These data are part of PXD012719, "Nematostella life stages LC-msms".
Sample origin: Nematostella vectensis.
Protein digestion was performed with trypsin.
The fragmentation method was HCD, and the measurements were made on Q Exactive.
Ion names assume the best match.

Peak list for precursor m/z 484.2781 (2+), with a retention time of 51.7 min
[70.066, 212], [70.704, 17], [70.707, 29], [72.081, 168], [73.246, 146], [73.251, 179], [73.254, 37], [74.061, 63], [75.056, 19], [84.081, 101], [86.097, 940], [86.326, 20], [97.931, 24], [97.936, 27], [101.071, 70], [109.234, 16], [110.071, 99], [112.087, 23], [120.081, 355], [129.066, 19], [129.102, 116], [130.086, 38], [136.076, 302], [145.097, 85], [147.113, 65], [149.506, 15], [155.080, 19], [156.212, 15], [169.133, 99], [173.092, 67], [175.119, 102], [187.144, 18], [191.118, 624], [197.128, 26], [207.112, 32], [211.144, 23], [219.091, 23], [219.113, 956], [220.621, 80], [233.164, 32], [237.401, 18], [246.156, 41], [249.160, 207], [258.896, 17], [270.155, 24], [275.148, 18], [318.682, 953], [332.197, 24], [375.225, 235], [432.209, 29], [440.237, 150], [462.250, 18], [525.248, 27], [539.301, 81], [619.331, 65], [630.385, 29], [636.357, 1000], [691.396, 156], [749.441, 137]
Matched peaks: 636.357 (y5); 219.113 (b2); 318.682 (y5(2+)); 86.097 (imm L/I); 191.118 (a2); 120.081 (imm F); 375.225 (y6(2+)); 70.066 (imm P); 72.081 (imm V); 440.237 (y3); 749.441 (y6); 175.119 (y1); 169.133 (int(PV-CO)); 110.071 (imm H); 539.301 (y4); 619.331 (y5-NH3); 246.156 (y2); 197.128 (int(PV)); 332.197 (b3); 270.155 (y4(2+)); 211.144 (int(LP)); 112.087 (imm R-NH3)
Likeliest peptide: AFLPVH(+57.02)AR (prob. 0.75); alternatively something unlisted (prob. 0.25)
Measured neutral mass: 966.542 Da